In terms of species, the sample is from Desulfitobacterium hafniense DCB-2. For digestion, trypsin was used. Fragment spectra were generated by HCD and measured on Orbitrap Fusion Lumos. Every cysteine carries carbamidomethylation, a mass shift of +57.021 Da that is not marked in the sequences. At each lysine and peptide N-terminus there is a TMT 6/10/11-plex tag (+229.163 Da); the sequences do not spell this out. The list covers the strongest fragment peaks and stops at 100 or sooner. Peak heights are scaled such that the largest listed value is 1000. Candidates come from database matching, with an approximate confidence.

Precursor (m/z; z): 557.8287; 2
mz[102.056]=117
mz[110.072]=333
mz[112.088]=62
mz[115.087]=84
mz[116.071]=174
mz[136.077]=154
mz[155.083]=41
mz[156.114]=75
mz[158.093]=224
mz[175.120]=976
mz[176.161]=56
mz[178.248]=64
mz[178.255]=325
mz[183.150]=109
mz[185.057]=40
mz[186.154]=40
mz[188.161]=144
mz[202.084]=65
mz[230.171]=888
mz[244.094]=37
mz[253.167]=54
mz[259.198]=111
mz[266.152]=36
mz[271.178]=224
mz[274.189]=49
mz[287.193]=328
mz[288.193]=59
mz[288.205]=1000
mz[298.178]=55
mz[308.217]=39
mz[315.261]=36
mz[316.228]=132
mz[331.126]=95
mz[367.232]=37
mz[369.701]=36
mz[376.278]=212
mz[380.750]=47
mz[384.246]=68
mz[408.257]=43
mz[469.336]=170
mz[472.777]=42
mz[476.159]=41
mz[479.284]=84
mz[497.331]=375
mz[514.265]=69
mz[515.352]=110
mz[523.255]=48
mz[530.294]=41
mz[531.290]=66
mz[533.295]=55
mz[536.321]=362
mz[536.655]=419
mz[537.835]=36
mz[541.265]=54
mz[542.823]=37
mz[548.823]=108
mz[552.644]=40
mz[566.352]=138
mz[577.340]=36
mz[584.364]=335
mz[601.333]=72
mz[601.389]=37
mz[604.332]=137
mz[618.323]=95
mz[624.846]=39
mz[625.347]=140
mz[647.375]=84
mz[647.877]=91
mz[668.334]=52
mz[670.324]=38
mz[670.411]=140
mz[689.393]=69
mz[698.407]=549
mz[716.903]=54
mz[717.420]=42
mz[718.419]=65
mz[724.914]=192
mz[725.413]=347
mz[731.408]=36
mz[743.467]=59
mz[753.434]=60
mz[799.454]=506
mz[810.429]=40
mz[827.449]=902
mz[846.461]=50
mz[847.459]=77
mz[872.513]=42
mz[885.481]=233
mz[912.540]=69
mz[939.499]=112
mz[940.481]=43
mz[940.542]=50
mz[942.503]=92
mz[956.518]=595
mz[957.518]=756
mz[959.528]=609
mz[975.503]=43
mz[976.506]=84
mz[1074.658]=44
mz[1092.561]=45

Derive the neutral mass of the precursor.
Computed: 1113.643 Da. Method: (m/z − 1.00728) × 2.

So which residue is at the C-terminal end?
Arginine [R].

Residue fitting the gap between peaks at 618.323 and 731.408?
They sit 113.085 apart, and that matches leucine or isoleucine (L/I) (residue mass 113.084).

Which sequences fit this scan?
{"GPLSNELR": "99%"}

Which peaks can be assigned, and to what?
175.120 [y1], 288.205 [y2], 531.290 [y4], 266.152 [y4++], 618.323 [y5], 731.408 [y6], 287.193 [b1], 384.246 [b2], 497.331 [b3], 584.364 [b4], 698.407 [b5], 827.449 [b6], 940.542 [b7], 158.093 [y1-NH3], 271.178 [y2-NH3], 514.265 [y4-NH3], 566.352 [b4-H2O], 810.429 [b6-NH3], 259.198 [a1], 469.336 [a3], 670.411 [a5], 799.454 [a6], 912.540 [a7], 548.823 [p-H2O++], 298.178 [int(PLS)], 331.126 [int(SNE)], 541.265 [int(PLSNE)], 102.056 [immonium E], 112.088 [immonium R-NH3], 230.171 [whole tag]